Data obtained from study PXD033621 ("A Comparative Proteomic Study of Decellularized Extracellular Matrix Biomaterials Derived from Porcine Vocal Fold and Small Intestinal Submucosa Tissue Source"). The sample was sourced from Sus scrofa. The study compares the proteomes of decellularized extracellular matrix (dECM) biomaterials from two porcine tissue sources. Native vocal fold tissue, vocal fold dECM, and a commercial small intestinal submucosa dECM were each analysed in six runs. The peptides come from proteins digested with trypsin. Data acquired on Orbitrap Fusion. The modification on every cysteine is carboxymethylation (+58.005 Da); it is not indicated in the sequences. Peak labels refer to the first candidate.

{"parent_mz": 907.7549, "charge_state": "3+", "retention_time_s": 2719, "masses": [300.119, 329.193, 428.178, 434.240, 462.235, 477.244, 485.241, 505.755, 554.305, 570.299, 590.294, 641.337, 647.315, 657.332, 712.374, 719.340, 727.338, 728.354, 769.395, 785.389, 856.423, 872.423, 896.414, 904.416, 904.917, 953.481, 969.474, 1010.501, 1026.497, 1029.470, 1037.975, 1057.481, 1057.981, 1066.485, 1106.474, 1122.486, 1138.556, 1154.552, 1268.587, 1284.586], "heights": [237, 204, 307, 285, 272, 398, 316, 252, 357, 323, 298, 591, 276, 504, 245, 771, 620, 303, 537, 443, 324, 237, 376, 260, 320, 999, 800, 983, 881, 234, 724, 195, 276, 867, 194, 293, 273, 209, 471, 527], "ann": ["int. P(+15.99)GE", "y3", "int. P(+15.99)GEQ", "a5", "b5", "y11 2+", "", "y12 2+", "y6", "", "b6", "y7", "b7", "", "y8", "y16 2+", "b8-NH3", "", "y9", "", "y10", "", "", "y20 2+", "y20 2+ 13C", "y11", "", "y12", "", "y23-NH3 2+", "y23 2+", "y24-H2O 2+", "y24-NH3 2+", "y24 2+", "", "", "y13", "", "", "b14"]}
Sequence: GFSGLQGPP(+15.99)GP(+15.99)P(+15.99)GSP(+15.99)GEQGPSGASGPAGPR [20%]; else GFSGLQGP(+15.99)P(+15.99)GPP(+15.99)GSP(+15.99)GEQGPSGASGPAGPR [10%]
The site of the modification is ambiguous.
Observed mass: 2720.243 Da